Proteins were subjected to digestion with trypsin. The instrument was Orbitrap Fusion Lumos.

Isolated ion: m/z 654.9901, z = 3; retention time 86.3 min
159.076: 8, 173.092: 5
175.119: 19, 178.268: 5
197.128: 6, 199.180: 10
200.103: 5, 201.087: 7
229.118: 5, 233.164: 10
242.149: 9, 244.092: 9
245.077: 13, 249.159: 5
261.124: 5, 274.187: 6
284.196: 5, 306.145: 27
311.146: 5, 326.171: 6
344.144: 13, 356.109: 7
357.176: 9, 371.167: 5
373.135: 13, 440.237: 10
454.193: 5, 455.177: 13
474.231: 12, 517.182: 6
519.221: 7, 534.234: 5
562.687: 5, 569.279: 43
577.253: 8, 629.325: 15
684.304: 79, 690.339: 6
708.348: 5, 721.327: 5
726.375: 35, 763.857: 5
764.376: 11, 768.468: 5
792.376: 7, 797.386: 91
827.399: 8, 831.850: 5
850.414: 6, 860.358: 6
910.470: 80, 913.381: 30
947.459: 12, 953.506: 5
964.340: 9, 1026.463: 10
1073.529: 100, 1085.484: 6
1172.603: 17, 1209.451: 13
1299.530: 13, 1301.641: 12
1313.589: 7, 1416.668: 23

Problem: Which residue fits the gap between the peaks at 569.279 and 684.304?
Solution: Gap: 115.025 | Match: aspartate (D) | Residue mass: 115.027

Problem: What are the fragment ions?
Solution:
- 1073.529: y8
- 797.386: y6
- 910.470: y7
- 684.304: y5
- 569.279: y4
- 306.145: b3
- 1416.668: y11
- 175.119: y1
- 1172.603: y9
- 373.135: internal QDE
- 344.144: internal DEV
- 245.077: internal DE
- 1301.641: y10
- 440.237: y3
- 357.176: internal LQD
- 242.149: internal LQ
- 244.092: internal QD
- 159.076: b2
- 229.118: internal EV
- 763.857: y12-H2O 2+

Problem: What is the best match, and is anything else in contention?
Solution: TGFLQDEVYLIDEQHR (confidence 0.99)

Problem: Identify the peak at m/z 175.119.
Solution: Ion y1 is the peak at m/z 175.119: the last residue (R), charge 1+.